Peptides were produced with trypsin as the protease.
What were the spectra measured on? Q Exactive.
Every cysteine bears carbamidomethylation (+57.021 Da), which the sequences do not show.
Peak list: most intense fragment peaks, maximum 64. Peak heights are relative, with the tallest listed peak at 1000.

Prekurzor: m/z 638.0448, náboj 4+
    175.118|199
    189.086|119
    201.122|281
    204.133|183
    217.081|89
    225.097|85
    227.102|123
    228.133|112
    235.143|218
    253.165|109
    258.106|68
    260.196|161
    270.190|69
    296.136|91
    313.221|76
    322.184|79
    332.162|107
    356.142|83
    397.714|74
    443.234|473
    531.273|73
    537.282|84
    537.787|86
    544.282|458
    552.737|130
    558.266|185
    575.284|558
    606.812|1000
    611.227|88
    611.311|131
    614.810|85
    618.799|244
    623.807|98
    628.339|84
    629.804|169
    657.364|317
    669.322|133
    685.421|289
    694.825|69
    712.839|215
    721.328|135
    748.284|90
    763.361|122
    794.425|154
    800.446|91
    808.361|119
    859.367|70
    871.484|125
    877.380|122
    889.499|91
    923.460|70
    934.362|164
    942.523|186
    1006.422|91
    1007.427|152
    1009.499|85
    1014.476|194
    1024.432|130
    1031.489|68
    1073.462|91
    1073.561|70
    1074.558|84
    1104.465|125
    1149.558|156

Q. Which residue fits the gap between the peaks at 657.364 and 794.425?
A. The residue matching the gap of 137.061 is histidine (H), residue mass 137.059.

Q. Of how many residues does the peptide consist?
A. 23 amino acid residues.

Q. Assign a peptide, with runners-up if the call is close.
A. YVSHAYSSETSTSPEEHITPGNR
Confidence: confident

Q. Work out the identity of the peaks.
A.
- y1, 175.118
- int(TS), 189.086
- int(SE), 217.081
- int(SH), 225.097
- int(PE), 227.102
- a2, 235.143
- int(SHA), 296.136
- b3-18, 332.162
- int(PEE), 356.142
- y7^2, 397.714
- y4, 443.234
- y5, 544.282
- b5, 558.266
- y10^2, 575.284
- y11^2, 618.799
- y6, 657.364
- y12^2, 669.322
- y13^2, 712.839
- b6, 721.328
- y14^2, 763.361
- y7, 794.425
- b7, 808.361
- b8-18, 877.380
- y8, 923.460
- b9-18, 1006.422
- b9, 1024.432
- y10, 1149.558
Another precursor seems to contribute: SLMAADPEIAKK, 2+, precursor 637.35. Ions: b2 201.122, y6 685.421, y7 800.446, y8 871.484, y9 942.523, y10 1073.561